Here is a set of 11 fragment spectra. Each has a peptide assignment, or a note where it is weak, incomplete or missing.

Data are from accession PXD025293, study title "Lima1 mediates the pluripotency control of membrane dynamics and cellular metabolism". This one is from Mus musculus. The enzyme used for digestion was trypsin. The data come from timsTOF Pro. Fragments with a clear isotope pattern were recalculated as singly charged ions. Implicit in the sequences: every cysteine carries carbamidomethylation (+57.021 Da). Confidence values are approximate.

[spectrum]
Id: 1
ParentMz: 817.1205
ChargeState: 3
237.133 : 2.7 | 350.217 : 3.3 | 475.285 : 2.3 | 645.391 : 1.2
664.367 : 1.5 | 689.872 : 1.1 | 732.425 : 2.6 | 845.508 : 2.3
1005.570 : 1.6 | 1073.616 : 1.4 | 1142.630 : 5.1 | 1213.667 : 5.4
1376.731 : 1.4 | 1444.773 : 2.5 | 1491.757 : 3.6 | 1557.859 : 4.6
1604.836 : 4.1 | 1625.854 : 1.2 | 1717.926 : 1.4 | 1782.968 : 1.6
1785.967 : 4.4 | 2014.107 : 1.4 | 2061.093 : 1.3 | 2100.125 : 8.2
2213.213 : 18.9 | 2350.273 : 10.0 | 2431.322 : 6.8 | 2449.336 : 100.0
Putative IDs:
  VHLSNILDLHAYDILSGISLQK (confidence 99%)
Share of listed intensity explained: 93%; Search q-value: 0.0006; From protein: Zinc-regulated GTPase metalloprotein activator 1 (Zng1, Q8VEH6); Order taken from the database: S4-I6, L7-D8, G17-I18, S19-K22
Peak labels:
m/z 2449.336: prec
m/z 2213.213: y20
m/z 2350.273: y21
m/z 2100.125: y19
m/z 1213.667: b11
m/z 1142.630: b10
m/z 1557.859: y14
m/z 1785.967: y16
m/z 1604.836: b14
m/z 1491.757: b13
m/z 350.217: b3
m/z 237.133: b2
m/z 732.425: y7
m/z 1444.773: y13
m/z 845.508: y8
m/z 475.285: y4
m/z 1005.570: b9
m/z 1073.616: y10
m/z 1376.731: b12
m/z 1717.926: b15
m/z 645.391: y6

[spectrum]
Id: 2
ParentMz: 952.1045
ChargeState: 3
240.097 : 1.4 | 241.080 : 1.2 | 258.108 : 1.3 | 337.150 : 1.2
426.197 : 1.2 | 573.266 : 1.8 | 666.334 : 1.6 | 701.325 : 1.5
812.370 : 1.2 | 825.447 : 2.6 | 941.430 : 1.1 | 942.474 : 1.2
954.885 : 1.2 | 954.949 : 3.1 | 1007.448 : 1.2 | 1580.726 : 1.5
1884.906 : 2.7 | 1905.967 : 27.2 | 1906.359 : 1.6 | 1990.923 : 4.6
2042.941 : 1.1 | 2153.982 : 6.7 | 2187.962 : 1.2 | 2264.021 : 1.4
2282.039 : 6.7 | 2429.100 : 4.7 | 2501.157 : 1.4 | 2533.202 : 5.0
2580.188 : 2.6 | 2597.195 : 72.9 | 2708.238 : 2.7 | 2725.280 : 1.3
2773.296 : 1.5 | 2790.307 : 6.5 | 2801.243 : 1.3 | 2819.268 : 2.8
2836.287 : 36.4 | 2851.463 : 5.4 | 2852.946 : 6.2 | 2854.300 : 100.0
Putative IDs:
  EQPAFQYSSHVSLQASSGHM[+15.9949]WGTFR (confidence 90%)
Share of listed intensity explained: 67%; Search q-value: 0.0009; From protein: Polymerase delta-interacting protein 2 (Poldip2, Q91VA6); Order taken from the database: E1-Q2, P3-A4, S8-V11, S12-S17, G18-M20, W21-R25
Peak labels:
m/z 2854.300: prec
m/z 2597.195: y23
m/z 2282.039: y20
m/z 2153.982: y19
m/z 2533.202: y23-CH4SO
m/z 2429.100: y21
m/z 1990.923: y18
m/z 2708.238: y24-NH3
m/z 2580.188: y23-NH3
m/z 573.266: b5
m/z 666.334: y5
m/z 1580.726: y14
m/z 701.325: b6
m/z 240.097: b2-H2O
m/z 2264.021: y20-H2O
m/z 258.108: b2
m/z 426.197: b4
m/z 241.080: b2-NH3
m/z 337.150: b3-H2O
m/z 1007.448: y8

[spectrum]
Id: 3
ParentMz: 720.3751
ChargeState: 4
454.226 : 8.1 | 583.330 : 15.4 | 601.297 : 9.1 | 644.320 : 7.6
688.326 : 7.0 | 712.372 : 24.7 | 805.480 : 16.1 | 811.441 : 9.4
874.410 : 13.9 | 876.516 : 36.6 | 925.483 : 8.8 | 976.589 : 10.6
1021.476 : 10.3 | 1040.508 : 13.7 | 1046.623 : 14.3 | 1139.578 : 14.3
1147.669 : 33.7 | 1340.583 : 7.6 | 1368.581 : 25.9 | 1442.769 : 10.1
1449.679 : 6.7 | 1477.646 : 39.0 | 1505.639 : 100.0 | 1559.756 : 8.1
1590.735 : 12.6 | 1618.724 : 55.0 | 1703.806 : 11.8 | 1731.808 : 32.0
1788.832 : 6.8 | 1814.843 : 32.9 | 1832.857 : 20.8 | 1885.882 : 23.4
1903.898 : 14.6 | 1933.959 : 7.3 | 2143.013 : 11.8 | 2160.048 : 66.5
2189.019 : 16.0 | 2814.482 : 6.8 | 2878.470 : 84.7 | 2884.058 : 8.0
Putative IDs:
  RFDHM[+15.9949]QQHSGQHLITAVADLLFGLK (confidence 90%)
Share of listed intensity explained: 67%; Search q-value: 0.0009; Order taken from the database: R1-Q11, L20-K25
Peak labels:
m/z 1505.639: b12
m/z 2878.470: prec
m/z 1618.724: b13
m/z 1477.646: a12
m/z 876.516: y8
m/z 1147.669: y11
m/z 1814.843: b15-H2O
m/z 1731.808: b14
m/z 1368.581: b11
m/z 1885.882: b16-H2O
m/z 1832.857: b15
m/z 805.480: y7
m/z 2189.019: b19
m/z 1903.898: b16
m/z 1046.623: y10
m/z 1590.735: a13
m/z 1703.806: a14
m/z 1340.583: a11

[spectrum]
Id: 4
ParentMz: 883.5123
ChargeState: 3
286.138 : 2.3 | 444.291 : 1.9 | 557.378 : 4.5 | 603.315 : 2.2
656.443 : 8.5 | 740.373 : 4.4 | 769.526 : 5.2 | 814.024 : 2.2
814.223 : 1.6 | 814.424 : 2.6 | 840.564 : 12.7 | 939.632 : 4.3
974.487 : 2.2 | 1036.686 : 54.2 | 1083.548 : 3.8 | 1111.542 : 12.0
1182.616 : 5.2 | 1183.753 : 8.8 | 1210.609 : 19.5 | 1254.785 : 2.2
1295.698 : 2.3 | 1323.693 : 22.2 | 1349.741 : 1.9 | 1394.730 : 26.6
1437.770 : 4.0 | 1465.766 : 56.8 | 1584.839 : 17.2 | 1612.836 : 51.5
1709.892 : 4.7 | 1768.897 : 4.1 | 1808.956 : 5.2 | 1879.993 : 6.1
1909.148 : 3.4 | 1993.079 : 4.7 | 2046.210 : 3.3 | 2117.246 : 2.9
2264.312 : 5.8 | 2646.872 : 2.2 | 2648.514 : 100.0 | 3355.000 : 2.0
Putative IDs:
  DGLVFAHPHHVLAAFPVALVLVAVR (confidence 99%)
Share of listed intensity explained: 97%; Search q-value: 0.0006; From protein: Ceramide synthase 4 (Cers4, Q9D6J1); Order taken from the database: D1-L3, P8-H9, V22-R25
Peak labels:
m/z 2648.514: prec
m/z 1465.766: b14
m/z 1036.686: y10
m/z 1612.836: b15
m/z 1394.730: b13
m/z 1323.693: b12
m/z 1210.609: b11
m/z 1584.839: a15
m/z 840.564: y8
m/z 1111.542: b10
m/z 1183.753: y11
m/z 656.443: y6
m/z 1879.993: b18
m/z 2264.312: y21
m/z 1808.956: b17
m/z 769.526: y7
m/z 1182.616: a11
m/z 1993.079: b19
m/z 1709.892: b16
m/z 557.378: y5
m/z 740.373: b7
m/z 939.632: y9
m/z 1437.770: a14
m/z 1083.548: a10
m/z 1909.148: y18
m/z 2046.210: y19
m/z 2117.246: y20
m/z 1295.698: a12
m/z 286.138: b3
m/z 974.487: b9
m/z 603.315: b6
m/z 1254.785: y12
m/z 444.291: y4

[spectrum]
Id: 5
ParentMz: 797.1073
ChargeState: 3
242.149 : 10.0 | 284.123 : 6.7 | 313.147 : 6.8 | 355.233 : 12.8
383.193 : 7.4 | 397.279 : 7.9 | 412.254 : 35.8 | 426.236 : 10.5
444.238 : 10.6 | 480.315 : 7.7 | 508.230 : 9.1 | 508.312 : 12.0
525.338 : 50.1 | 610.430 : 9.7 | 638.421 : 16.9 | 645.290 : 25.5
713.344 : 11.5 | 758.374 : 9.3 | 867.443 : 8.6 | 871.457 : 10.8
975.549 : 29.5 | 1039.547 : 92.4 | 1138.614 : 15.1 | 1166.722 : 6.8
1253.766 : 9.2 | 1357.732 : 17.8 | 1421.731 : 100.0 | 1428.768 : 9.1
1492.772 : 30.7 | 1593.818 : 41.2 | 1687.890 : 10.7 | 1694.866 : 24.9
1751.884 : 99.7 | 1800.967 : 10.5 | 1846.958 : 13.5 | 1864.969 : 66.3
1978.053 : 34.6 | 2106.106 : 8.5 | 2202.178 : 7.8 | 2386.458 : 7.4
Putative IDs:
  AVLQLLGTTAPADVPALLHWM[+15.9949]R (confidence 99%)
Share of listed intensity explained: 91%; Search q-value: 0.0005; From protein: RIKEN cDNA 2700097O09 gene (2700097O09Rik, Q6PGK3); Order taken from the database: A1-L3, P11-D13, P15-A16, W20-R22
Peak labels:
m/z 1421.731: y12
m/z 1751.884: y16
m/z 1039.547: y8
m/z 1864.969: y17
m/z 525.338: b5
m/z 1593.818: y14
m/z 412.254: b4
m/z 1978.053: y18
m/z 1492.772: y13
m/z 975.549: y8-CH4SO
m/z 645.290: y4
m/z 1694.866: y15
m/z 1357.732: y12-CH4SO
m/z 638.421: b6
m/z 1138.614: y9
m/z 1846.958: y17-H2O
m/z 355.233: int(LQL)
m/z 508.312: b5-NH3
m/z 871.457: y6
m/z 1687.890: y16-CH4SO
m/z 1800.967: y17-CH4SO
m/z 242.149: int(LQ)
m/z 610.430: a6
m/z 758.374: y5
m/z 508.230: y3
m/z 1428.768: y13-CH4SO
m/z 867.443: y16-H2O^2+
m/z 2106.106: y19
m/z 2202.178: y20-NH3
m/z 383.193: int(PADV)
m/z 284.123: int(PAD)

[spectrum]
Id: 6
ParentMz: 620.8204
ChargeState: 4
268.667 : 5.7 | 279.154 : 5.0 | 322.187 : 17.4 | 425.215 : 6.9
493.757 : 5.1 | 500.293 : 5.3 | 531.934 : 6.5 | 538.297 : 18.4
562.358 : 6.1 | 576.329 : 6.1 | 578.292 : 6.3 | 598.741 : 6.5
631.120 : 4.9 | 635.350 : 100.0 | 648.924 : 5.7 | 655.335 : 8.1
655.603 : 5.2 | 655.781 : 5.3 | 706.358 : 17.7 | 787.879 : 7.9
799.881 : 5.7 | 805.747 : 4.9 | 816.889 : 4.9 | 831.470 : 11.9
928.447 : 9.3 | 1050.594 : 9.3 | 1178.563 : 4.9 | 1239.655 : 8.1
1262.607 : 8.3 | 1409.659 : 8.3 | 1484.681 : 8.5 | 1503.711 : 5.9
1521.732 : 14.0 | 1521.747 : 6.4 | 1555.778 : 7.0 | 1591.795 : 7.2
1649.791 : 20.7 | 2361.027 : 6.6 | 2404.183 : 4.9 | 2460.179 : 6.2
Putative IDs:
  LHAWFSWLHQSQAGPVPLSYR (confidence 90%)
Share of listed intensity explained: 55%; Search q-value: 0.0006; From protein: Mannosyl-oligosaccharide glucosidase (Mogs, Q80UM7); Order taken from the database: L1-A3, W4-F5, S6-W7, L8-Q12, A13-G14, P15-V16, S19-R21
Peak labels:
m/z 635.350: y5
m/z 1649.791: b14
m/z 538.297: y4
m/z 322.187: b3
m/z 1521.732: b12
m/z 831.470: y7
m/z 928.447: b7
m/z 655.335: b5
m/z 787.879: b13-H2O^2+
m/z 425.215: y3
m/z 1503.711: b12-H2O
m/z 816.889: b14-NH3^2+

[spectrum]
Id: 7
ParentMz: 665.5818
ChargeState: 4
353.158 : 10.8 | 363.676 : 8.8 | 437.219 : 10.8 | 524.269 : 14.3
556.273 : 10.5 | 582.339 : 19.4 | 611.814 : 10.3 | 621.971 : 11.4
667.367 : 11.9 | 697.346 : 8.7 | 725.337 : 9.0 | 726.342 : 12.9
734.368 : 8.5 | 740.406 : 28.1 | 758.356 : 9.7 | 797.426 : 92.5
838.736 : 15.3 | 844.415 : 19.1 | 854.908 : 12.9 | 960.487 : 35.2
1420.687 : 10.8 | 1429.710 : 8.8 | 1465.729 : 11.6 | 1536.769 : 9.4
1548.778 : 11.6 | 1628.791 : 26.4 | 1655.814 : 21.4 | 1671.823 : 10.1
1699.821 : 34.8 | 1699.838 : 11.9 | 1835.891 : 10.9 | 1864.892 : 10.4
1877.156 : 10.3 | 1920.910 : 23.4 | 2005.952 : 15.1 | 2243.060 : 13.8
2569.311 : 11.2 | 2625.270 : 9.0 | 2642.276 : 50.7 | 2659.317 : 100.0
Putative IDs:
  KGEICHLLCKPEYAYGSAGHLQK (confidence 99%)
Share of listed intensity explained: 59%; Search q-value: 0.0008; From protein: Peptidyl-prolyl cis-trans isomerase FKBP5 (Fkbp5, Q64378); Order taken from the database: G2-H6, P11-E12, S17-A18, G19-K23
Peak labels:
m/z 2659.317: prec
m/z 797.426: y8
m/z 960.487: y9
m/z 1699.821: b14
m/z 740.406: y7
m/z 1628.791: b13
m/z 582.339: y5
m/z 844.415: y22^3+
m/z 854.908: y15^2+
m/z 1465.729: b12
m/z 1548.778: y14
m/z 1420.687: y13
m/z 353.158: int(SAGH)
m/z 556.273: b9^2+
m/z 1671.823: a14
m/z 725.337: b6
m/z 697.346: a6

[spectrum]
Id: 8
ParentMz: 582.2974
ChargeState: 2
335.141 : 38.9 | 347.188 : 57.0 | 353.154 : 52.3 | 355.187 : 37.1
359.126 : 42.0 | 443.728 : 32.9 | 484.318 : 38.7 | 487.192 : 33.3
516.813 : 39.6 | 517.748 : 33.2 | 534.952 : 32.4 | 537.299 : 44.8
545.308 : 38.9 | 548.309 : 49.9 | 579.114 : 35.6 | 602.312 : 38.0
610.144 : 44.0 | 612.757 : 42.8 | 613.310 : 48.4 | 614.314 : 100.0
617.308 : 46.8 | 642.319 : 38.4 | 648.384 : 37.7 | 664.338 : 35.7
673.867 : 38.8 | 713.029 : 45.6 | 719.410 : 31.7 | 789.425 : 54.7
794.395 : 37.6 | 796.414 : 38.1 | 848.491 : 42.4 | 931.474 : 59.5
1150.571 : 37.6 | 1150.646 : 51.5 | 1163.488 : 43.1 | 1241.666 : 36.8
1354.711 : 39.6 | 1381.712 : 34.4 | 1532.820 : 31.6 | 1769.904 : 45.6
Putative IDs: unknown

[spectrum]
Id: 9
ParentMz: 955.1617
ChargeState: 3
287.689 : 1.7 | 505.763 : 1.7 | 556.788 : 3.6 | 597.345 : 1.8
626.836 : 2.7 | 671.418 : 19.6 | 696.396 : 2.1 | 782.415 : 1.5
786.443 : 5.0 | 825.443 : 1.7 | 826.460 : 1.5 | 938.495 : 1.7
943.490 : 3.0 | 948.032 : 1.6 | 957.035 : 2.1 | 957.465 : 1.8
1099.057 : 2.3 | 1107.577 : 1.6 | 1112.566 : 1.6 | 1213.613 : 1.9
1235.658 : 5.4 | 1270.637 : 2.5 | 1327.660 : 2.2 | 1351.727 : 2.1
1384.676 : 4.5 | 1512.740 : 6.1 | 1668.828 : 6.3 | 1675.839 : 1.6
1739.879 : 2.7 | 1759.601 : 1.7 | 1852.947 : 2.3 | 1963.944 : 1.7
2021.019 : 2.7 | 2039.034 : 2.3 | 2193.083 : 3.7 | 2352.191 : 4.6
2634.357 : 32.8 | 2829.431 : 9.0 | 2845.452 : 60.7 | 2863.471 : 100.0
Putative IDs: no confident match

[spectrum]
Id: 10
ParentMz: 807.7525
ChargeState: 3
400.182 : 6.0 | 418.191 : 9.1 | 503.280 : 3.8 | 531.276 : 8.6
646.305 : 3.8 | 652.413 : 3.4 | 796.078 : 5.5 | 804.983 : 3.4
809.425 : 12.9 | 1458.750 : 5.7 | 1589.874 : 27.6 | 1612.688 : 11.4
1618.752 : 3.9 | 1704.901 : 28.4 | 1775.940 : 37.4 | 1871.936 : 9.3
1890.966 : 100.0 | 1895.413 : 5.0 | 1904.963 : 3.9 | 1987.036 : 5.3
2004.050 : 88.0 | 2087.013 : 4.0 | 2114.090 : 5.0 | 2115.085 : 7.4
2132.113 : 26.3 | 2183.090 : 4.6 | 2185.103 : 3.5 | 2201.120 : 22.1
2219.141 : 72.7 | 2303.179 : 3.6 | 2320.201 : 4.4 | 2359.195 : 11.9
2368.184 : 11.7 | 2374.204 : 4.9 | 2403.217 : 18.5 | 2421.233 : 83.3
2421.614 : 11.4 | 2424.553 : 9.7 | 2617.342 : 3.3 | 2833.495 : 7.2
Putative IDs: unknown

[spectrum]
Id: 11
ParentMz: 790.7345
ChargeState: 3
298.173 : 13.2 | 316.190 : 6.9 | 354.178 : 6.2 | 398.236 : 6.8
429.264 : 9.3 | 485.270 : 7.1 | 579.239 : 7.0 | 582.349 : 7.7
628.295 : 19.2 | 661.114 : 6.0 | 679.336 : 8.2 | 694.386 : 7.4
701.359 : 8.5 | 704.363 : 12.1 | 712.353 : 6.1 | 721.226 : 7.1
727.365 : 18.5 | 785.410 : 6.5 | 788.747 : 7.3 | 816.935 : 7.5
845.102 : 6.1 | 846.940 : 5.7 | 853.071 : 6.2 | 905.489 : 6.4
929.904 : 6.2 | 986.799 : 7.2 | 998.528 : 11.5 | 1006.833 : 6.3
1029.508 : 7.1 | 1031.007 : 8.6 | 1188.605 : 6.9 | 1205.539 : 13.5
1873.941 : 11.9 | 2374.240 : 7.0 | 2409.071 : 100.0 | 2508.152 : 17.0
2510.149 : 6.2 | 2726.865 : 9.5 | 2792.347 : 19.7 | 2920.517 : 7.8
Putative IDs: unidentified